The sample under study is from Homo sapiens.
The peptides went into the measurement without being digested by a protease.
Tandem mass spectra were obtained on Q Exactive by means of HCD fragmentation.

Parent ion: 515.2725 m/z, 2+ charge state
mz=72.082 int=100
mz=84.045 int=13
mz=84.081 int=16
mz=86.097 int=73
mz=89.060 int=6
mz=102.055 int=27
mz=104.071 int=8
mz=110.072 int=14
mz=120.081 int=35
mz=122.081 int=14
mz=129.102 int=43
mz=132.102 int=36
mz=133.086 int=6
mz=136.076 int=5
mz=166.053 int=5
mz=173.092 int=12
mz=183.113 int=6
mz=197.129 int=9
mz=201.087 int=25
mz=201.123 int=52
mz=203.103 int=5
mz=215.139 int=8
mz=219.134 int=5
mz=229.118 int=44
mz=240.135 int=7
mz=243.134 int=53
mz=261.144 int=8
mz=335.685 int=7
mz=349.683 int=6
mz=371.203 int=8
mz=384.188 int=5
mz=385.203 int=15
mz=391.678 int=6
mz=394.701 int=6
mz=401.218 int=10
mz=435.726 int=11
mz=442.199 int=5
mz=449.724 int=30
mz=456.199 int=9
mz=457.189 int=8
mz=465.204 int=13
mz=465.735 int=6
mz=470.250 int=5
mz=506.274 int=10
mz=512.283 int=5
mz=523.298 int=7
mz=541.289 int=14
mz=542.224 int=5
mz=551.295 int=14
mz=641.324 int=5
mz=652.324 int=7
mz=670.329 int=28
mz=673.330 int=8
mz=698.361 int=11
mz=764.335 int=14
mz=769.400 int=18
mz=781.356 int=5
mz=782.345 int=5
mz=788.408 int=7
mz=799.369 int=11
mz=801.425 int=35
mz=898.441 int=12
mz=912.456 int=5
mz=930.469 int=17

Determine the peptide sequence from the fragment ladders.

The precursor ion (m/z 515.2725, charge 2+) has a neutral mass of 1028.530 Da.

The y series goes from the C-terminus, and its starting value is water plus a proton (19.018):
y1 132.102: +113.084 = L/I
y2 261.144: +129.042 = E
y(n) 673.330: +412.186 = a gap that this step does not resolve
y(n) 801.425: +128.095 = K
y(n) 930.469: +129.044 = E
The gap from the last y ion to the whole peptide (MH+) is 99.07, which corresponds to V

Reading from the N-terminal end, the b series starts at a proton (1.007):
b2 229.118: +228.111 = perhaps D + L/I, or E + V, or M + P (order unknown)
b(n) 551.295: +322.177 = a gap that this step does not resolve
b(n) 698.361: +147.066 = F
b(n) 769.400: +71.039 = A
b(n) 898.441: +129.041 = E
From the final b ion to the whole peptide (MH+ minus water): 113.09 = L/I

The complement of y 673.330 lies 194.08 from b 551.295: perhaps G + H (order unknown)

Putting the steps together: VEK[194.08 Da]FAEL. This is not a full sequence. L is written for L/I.

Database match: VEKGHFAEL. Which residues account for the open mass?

The gap of 194.08 is GH, calculated 194.080.
The whole peptide comes to 1028.529 Da, against 1028.530 measured.

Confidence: secure, 99%
What each peak is:
y1 +L: 132.102
y2 +E: 261.144
y6: 673.330
y7 +K: 801.425
y7 2+: 401.218
y8 +E: 930.469
y8 2+: 465.735
b2 +VE: 229.118
b5 +KGH: 551.295
b6 +F: 698.361
b6 2+: 349.683
b7 +A: 769.400
b7 2+: 385.203
b8 +E: 898.441
b8 2+: 449.724
y2-H2O: 243.134
y8-H2O: 912.456
a2: 201.123
a5: 523.298
internal-AE-CO: 173.092
internal-AE: 201.087
internal-KGHF: 470.250
imm V: 72.082
imm E-H2O: 84.045
imm K-NH3: 84.081
imm L/I: 86.097
imm E: 102.055
imm H: 110.072
imm F: 120.081